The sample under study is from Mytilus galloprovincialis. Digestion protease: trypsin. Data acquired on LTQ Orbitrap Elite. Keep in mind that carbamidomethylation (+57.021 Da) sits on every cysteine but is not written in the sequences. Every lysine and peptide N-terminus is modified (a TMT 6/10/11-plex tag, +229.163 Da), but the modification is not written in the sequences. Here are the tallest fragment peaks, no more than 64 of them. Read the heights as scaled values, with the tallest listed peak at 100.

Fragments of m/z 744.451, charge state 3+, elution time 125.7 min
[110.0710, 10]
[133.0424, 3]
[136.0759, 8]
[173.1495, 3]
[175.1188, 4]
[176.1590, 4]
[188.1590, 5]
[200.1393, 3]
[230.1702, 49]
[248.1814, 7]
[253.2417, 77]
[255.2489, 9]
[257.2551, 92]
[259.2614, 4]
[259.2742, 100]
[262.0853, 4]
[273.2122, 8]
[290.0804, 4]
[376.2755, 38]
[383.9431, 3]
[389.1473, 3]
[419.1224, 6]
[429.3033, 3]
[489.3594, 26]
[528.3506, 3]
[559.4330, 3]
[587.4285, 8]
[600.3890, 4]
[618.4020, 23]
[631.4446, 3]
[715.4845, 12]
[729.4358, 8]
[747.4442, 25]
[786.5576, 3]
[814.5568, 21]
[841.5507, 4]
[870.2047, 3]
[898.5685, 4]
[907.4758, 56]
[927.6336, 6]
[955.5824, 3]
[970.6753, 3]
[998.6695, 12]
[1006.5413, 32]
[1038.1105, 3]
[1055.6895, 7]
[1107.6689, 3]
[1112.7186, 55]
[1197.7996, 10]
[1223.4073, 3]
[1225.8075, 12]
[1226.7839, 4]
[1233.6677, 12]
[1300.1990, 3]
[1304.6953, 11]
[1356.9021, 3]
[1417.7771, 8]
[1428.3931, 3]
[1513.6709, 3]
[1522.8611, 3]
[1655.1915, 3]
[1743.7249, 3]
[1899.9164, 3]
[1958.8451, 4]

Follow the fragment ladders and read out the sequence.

Precursor record: m/z 744.451 | charge 3+ | neutral mass 2230.331 Da.

The y-ion series, read from the C-terminus, with a start of 19.018 (water plus a proton):
y1 376.2755: +357.2577 = K(+229.16)
y2 489.3594: +113.0839 = L/I
y3 618.4020: +129.0426 = E
y4 747.4442: +129.0422 = E
y5 907.4758: +160.0316 = C(+57.02)
y6 1006.5413: +99.0655 = V
y? 1233.6677: +227.1264 = a mass that would fit A + R, or L/I + N, or Q + V
y? 1304.6953: +71.0276 = A
y? 1417.7771: +113.0818 = L/I
Difference between MH+ and the last y ion: 813.56 = residues not identified by this step

b series, read from the N-terminus, beginning at a proton (1.007):
b1 587.4285: +586.4212 = K(+229.16) with the terminal +229.16
b2 715.4845: +128.0560 = Q
b3 814.5568: +99.0723 = V
b4 927.6336: +113.0768 = L/I
b5 998.6695: +71.0359 = A
b6 1055.6895: +57.0200 = G
b7 1112.7186: +57.0291 = G
b8 1225.8075: +113.0889 = L/I

Sequence matched: KQVLAGGIVCEELK (theoretical mass 2230.333 Da). Caveat: nothing in these steps tells L from I.

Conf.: 0.99
Peak identities: {"Imm-C(cam)": 133.0424, "tag ion": 230.1702, "int CE-CO": 262.0853, "int CE": 290.0804, "y1+": 376.2755, "int VCE": 389.1473, "int CEE": 419.1224, "y2+": 489.3594, "b6++": 528.3506, "a1+": 559.4330, "b1+": 587.4285, "y3-H2O+": 600.3890, "y3+": 618.4020, "b2+": 715.4845, "y4-H2O+": 729.4358, "y4+": 747.4442, "a3+": 786.5576, "b3+": 814.5568, "y5+": 907.4758, "b4+": 927.6336, "a5+": 970.6753, "b5+": 998.6695, "y6+": 1006.5413, "b6+": 1055.6895, "b7+": 1112.7186, "a8+": 1197.7996, "b8+": 1225.8075, "y9+": 1233.6677, "y10+": 1304.6953, "y11+": 1417.7771}